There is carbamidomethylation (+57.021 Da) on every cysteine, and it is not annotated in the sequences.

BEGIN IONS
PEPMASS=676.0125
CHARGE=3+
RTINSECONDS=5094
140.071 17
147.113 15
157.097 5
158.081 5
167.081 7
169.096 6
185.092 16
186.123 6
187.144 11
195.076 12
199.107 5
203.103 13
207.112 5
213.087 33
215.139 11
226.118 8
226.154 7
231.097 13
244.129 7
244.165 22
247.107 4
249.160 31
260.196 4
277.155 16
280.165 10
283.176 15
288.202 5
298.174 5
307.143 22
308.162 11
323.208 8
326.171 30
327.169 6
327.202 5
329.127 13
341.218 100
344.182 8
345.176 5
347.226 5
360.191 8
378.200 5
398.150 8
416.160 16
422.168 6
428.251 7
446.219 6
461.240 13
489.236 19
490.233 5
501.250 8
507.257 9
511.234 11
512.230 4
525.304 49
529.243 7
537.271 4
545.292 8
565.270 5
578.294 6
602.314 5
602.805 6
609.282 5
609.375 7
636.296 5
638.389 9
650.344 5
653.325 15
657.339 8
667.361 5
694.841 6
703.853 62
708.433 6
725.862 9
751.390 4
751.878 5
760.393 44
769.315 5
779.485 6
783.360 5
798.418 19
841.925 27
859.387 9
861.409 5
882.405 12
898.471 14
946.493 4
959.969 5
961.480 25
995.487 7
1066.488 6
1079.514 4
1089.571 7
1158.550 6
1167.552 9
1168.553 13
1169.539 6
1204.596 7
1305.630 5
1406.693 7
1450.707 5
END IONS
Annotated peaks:
- y1+ +K, 147.11
- y2+ +P, 244.17
- y3+ +P, 341.22
- y4+ +S, 428.25
- y5+ +P, 525.30
- y6+ +I, 638.39
- y7+ +C, 798.42
- y8+ +Y, 961.48
- y9+ +K, 1089.57
- y9++, 545.29
- y10+ +D, 1204.60
- y10++, 602.81
- y11++ +T, 653.33
- y12+ +T, 1406.69
- y12++, 703.85
- y13++ +I, 760.39
- y14++ +Y, 841.93
- y15++ +L, 898.47
- b2+ +ET, 231.10
- b3+ +L, 344.18
- y2-H2O+, 226.15
- y3-H2O+, 323.21
- y12-H2O++, 694.84
- y13-H2O++, 751.39
- y13-NH3++, 751.88
- b2-H2O+, 213.09
- b3-H2O+, 326.17
- b4-H2O+, 489.24
- b5-H2O+, 602.31
- a2+, 203.10
- int PS-CO, 157.10
- int PS-H2O, 167.08
- int PS, 185.09
- int TL-CO, 187.14
- int TL, 215.14
- int DK, 244.13
- int LY-CO, 249.16
- int LY, 277.16
- int IPS-H2O, 280.17
- int IPS, 298.17
- int TDK-H2O, 327.17
- int TDK, 345.18
- int TLY-H2O, 360.19
- int TLY, 378.20
Likeliest peptide: ETLYITTDKYCIPSPPK
Confidence: 99%
Precursor error: +1.4 ppm | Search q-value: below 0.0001

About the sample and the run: In terms of species, the sample is from Nematostella vectensis. The digesting enzyme was trypsin. The spectra come from Q Exactive, and fragmentation was by HCD.